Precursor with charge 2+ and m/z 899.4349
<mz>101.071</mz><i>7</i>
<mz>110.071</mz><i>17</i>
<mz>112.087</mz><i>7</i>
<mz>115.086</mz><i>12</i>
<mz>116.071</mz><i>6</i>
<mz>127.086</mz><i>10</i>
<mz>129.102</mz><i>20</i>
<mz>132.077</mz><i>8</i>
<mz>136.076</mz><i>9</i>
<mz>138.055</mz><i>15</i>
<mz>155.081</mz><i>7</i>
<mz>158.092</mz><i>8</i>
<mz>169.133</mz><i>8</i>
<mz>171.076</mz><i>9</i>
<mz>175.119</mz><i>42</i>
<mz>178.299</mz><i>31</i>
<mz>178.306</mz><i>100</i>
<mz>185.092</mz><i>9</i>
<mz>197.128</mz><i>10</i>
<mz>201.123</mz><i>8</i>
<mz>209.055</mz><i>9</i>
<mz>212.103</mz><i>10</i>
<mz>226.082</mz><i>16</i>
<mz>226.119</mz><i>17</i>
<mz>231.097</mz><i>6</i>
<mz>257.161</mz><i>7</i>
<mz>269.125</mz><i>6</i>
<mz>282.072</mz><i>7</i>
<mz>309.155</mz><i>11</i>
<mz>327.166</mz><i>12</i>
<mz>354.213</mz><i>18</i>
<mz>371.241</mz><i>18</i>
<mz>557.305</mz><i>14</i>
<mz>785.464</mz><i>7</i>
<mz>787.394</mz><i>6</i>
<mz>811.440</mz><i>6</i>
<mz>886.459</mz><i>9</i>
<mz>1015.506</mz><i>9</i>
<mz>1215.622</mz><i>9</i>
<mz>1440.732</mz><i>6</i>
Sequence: NQDPQTVEVTEGEPVR
How sure: 99%
Modifications: none
Mass error: +0.7 ppm
Matched intensity: 37%
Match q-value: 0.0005
Protein match: Neuroglian (O3P69_003698, A0AAW0UF96)
Protein positions: 158-173
Protein's organism: Scylla paramamosain
Precursor neutral mass: 1796.855 Da
Order not fixed by the main ion series: N1-D3, P4-Q5, T6-V7, T10-E11, G12-E13, P14-V15
Fragment assignments:
mz,ion
101.071,immonium Q
112.087,immonium R-NH3
158.092,y1-NH3+
175.119,y1+
226.082,b2-NH3+
257.161,y2-NH3+
309.155,int(PQT-H2O)
327.166,int(PQT)
354.213,y3-NH3+
371.241,y3+
557.305,y5+
787.394,y7+
886.459,y8+
1015.506,y9+
1215.622,y11+
1440.732,y13+

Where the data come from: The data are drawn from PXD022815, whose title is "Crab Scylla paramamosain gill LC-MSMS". Derived from Scylla paramamosain. Protease: trypsin. Spectra were acquired by HCD fragmentation; the instrument was Orbitrap Fusion Lumos.